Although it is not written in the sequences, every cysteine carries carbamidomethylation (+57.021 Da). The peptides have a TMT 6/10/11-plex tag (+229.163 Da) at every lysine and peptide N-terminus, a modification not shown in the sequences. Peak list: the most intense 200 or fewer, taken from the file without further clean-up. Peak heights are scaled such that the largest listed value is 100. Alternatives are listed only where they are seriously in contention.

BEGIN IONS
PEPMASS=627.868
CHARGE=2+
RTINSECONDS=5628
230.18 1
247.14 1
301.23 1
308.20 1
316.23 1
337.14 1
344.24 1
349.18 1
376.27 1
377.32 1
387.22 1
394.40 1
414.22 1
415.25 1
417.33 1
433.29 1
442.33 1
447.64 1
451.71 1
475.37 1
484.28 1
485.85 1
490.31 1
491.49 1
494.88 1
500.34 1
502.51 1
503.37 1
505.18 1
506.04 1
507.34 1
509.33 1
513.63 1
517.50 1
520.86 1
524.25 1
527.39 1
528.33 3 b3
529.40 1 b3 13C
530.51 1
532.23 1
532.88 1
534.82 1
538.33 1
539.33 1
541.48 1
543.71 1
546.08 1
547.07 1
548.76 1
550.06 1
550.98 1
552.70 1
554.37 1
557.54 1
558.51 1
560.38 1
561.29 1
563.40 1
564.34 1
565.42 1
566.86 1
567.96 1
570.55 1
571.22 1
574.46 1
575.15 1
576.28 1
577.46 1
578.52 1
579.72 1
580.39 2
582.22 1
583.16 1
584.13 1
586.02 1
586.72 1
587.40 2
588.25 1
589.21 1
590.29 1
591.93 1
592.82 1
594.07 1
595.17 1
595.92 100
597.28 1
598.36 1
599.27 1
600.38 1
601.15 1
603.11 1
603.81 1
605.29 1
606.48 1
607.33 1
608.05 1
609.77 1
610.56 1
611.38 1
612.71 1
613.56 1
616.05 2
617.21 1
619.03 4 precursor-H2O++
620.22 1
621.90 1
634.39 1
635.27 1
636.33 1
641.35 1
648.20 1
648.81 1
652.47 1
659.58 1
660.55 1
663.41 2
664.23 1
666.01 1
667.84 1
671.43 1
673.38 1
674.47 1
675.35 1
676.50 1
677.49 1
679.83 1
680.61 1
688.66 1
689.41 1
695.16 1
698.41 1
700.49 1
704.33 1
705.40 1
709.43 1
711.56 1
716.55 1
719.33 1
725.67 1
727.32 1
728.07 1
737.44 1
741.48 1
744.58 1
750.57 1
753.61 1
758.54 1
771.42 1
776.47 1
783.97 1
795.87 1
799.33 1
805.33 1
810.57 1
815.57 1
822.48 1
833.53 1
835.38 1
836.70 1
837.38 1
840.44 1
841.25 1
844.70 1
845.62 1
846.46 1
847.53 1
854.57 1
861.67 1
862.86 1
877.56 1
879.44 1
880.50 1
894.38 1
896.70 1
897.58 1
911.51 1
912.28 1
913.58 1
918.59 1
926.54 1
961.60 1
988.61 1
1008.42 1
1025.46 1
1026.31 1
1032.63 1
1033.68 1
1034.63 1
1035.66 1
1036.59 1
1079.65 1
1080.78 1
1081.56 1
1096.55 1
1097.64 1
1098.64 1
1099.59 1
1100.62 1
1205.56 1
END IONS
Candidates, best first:
* NAIM(+15.99)FGK (prob. 0.90)
Chemical formula: C51[13C]8H97N11[15N]2O14S
Bond coverage: 1 of 6
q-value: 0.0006
Organism: Homo sapiens
Neutral mass: 1253.721 Da
Residues the ladder does not order: N1-I3, M4-K7

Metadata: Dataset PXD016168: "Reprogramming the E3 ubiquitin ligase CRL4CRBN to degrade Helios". The sample analysed here came from Homo sapiens. Experimental condition: run type: fraction series; strain: Jurkat; material: cells; health: T-cell acute lymphoblastic leukemia cell line; time: 4 hours; tmt channels: vehicle (DMSO) x3, ALV1 1 µM, ALV2 1 µM; fraction: 7. Proteins were cut into peptides with trypsin. Acquired on Orbitrap Fusion Lumos with CID. Expect fragment mass errors of up to 0.5 m/z.